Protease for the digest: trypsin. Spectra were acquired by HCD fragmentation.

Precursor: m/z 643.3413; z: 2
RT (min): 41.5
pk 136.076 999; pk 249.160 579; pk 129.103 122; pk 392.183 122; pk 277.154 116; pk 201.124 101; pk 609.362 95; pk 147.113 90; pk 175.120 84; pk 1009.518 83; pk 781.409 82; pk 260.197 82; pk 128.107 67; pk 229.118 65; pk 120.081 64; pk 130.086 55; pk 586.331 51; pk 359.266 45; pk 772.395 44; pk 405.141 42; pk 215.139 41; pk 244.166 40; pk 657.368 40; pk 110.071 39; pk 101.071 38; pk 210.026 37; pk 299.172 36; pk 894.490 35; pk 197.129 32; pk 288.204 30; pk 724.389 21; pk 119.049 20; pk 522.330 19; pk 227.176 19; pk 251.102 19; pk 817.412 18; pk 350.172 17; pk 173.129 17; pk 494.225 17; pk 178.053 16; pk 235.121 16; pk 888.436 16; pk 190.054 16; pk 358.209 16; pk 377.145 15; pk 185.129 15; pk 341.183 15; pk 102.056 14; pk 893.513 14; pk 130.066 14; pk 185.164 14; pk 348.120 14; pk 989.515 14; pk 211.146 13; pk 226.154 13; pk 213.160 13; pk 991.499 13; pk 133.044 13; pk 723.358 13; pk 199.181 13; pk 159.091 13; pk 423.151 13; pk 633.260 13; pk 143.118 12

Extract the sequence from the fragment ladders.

Precursor m/z 643.3413, charge 2+, neutral mass 1284.668 Da.

Series: y; read from: C-terminus; start: water plus a proton (19.018):
y1 147.113: +128.095 = K
y2 260.197: +113.084 = L/I
y3 359.266: +99.069 = V
y4 522.330: +163.064 = Y
y5 609.362: +87.032 = S
y6 724.389: +115.027 = a mass that would fit D
y7 781.409: +57.020 = G
y8 894.490: +113.081 = L/I
y9 1009.518: +115.028 = D
Gap between the last y ion and the whole peptide (MH+): 276.16 = possibly L/I + Y

With a proton (1.007) as the starting point, the b ladder from the N-terminus reads:
b2 277.154: +276.147 = possibly L/I + Y
b3 392.183: +115.029 = D

Result: {276.147}DLG{115.027}SYVLK, incomplete where a mass is shown. Mass does not tell L from I, so L stands for either.

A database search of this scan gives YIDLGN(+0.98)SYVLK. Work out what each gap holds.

Gap 276.147 -> YI (276.147)
Gap 115.027 -> N(+0.98) (115.027)
Peptide mass: 1284.660 Da (calculated).

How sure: good, 90%
What each peak is:
- y1-H2O+, 129.103
- y1-NH3+, 130.086
- imm Y, 136.076
- y1+, 147.113
- internal VL-CO, 185.164
- internal ID-CO, 201.124
- internal VL, 213.160
- internal ID, 229.118
- a2+, 249.160
- internal SY, 251.102
- y2+, 260.197
- b2+, 277.154
- internal SYV, 350.172
- y3+, 359.266
- b3+, 392.183
- internal GN(+0.98)SY, 423.151
- y4+, 522.330
- y5+, 609.362
- y6+, 724.389
- y7+, 781.409
- y8+, 894.490
- y9-H2O+, 991.499
- y9+, 1009.518